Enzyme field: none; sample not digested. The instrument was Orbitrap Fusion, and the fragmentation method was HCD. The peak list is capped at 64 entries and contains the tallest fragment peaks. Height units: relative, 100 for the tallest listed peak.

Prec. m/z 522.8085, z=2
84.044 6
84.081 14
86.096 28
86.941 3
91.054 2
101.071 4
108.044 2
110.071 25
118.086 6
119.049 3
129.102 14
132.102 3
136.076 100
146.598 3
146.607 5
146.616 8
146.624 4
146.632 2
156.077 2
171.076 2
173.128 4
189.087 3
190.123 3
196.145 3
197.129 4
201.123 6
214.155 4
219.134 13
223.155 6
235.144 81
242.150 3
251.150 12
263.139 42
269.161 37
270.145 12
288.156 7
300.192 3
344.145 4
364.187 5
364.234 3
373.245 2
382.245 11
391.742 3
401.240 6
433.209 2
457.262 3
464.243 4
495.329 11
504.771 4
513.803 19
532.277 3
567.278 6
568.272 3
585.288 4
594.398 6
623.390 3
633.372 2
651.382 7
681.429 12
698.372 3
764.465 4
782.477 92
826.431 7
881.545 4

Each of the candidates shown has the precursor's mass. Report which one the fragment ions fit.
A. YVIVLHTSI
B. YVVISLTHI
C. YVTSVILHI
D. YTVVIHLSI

Final answer: C, YVTSVILHI. Count the b and y ions that match: 7 for A, 8 for B, 12 for C and 7 for D.

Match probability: 99%
Fragment matches: immonium Y 136.076, y7 782.477, a2 235.144, b2 263.139, y2 269.161, immonium L/I 86.096, immonium H 110.071, precursor-H2O++ 513.803, y6 681.429, int VTS-H2O 270.145, y2-H2O 251.150, y4 495.329, y3 382.245, int VTS 288.156, y5 594.398, int TSVI 401.240, int VT 201.123, b3 364.187, int VT-CO 173.128, y8 881.545, y7-H2O 764.465, int TS 189.087, y7++ 391.742, y3-H2O 364.234, y1 132.102, b8++ 457.262, int SVI 300.192, b5-H2O 532.277, int TS-H2O 171.076, b4-H2O 433.209